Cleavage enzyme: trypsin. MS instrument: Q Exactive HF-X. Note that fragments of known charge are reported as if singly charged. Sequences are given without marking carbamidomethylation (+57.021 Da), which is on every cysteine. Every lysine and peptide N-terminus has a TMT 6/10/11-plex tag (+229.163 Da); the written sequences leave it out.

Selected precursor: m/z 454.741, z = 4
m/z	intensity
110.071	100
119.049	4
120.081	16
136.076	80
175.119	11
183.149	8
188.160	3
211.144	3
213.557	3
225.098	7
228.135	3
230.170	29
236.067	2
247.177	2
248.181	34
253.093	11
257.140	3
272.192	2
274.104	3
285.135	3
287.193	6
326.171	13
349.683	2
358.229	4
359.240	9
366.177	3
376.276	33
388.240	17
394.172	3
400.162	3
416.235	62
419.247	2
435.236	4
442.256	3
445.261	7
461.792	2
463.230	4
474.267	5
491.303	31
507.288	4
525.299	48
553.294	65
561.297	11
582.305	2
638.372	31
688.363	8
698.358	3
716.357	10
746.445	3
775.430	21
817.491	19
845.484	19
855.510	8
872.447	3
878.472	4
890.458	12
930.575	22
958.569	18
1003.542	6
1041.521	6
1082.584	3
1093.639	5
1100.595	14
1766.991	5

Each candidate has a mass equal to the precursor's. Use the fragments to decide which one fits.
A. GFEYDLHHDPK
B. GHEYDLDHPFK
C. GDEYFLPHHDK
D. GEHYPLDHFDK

Result: D, GEHYPLDHFDK. Count of matched b and y ions: 2 for A, 5 for B, 3 for C and 12 for D.

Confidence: 0.99
Peak assignments: [(376.276, "y1"), (491.303, "y2"), (638.372, "y3"), (775.430, "y4"), (890.458, "y5"), (1003.542, "y6"), (1100.595, "y7"), (287.193, "b1"), (416.235, "b2"), (553.294, "b3"), (716.357, "b4"), (1041.521, "b7"), (872.447, "y5-H2O"), (1082.584, "y7-H2O"), (388.240, "a2"), (525.299, "a3"), (688.363, "a4"), (183.149, "PL-CO internal"), (211.144, "PL internal"), (225.098, "DH-CO internal"), (253.093, "DH internal"), (257.140, "HF-CO internal"), (285.135, "HF internal"), (326.171, "PLD internal"), (366.177, "LDH internal"), (400.162, "DHF internal"), (463.230, "PLDH internal"), (110.071, "Imm-H"), (120.081, "Imm-F"), (136.076, "Imm-Y"), (230.170, "whole tag")]